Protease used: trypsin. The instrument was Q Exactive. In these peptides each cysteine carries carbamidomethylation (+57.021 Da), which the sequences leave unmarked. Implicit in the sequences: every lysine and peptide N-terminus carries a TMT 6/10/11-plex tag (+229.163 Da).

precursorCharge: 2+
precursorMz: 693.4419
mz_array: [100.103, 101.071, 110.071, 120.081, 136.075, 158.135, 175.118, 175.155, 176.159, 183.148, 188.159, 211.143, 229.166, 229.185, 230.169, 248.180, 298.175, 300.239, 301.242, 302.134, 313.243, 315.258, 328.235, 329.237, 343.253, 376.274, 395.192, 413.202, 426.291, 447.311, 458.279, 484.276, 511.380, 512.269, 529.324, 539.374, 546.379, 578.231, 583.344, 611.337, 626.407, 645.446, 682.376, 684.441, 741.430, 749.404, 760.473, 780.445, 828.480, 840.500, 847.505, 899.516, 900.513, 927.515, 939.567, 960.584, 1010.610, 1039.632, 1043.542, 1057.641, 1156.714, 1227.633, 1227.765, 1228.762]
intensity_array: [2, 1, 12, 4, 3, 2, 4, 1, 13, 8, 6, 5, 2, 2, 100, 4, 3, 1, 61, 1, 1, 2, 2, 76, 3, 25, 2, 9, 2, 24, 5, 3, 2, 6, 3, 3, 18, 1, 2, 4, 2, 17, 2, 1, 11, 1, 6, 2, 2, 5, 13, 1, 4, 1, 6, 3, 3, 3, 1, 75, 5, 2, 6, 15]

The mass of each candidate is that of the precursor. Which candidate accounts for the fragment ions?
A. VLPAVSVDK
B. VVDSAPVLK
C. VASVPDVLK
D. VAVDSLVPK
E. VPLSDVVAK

Answer: E

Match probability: 99%
Fragment matches: 230.17 = cleaved tag, 329.24 = b1, 1057.64 = y8, 301.24 = a1, 376.27 = y1, 447.31 = y2, 546.38 = y3, 645.45 = y4, 847.51 = y6, 741.43 = b5, 413.20 = int(PLSD), 183.15 = int(PL-CO), 939.57 = b7, 512.27 = int(PLSDV), 760.47 = y5, 211.14 = int(PL), 840.50 = b6, 611.34 = int(PLSDVV), 529.32 = y8++, 1039.63 = y8-H2O, 960.58 = y7, 298.18 = int(PLS), 539.37 = b3, 1010.61 = b8, 426.29 = b2, 511.38 = a3, 626.41 = b4, 302.13 = int(SDV)